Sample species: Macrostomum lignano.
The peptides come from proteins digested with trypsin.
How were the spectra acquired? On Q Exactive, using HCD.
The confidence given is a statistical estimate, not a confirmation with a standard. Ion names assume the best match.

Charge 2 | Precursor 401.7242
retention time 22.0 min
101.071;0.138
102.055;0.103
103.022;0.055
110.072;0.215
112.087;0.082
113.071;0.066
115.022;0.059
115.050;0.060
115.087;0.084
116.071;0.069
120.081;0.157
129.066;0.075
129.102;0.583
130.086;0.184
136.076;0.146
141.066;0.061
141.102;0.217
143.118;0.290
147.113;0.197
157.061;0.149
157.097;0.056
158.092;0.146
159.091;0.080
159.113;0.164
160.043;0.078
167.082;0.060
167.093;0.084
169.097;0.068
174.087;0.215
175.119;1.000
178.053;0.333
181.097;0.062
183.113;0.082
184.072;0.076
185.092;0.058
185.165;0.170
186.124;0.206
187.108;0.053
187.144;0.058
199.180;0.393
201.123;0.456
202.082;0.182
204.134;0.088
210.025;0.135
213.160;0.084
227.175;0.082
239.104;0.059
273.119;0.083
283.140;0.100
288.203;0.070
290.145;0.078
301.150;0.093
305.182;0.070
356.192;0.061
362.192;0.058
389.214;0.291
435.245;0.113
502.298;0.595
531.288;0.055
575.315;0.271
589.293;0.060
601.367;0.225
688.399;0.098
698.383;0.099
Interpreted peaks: 175.119 (y1 +R); 290.145 (y2 +D); 389.214 (y3 +V); 502.298 (y4 +L); 601.367 (y5 +V); 688.399 (y6 +S); 202.082 (b2 +NS); 301.150 (b3 +V); 158.092 (y1-NH3); 273.119 (y2-NH3); 184.072 (b2-H2O); 283.140 (b3-H2O); 174.087 (a2); 112.087 (immonium R-NH3)
Proposed sequence: NSVLVDR
Estimated confidence: firm, 99%
PTMs: none; Calculated mass: 801.4345 Da; Precursor mass error: -0.8 ppm; Bonds covered: 6 of 6; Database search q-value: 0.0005; Measured neutral mass: 801.434 Da; Order not fixed by the main ion series: none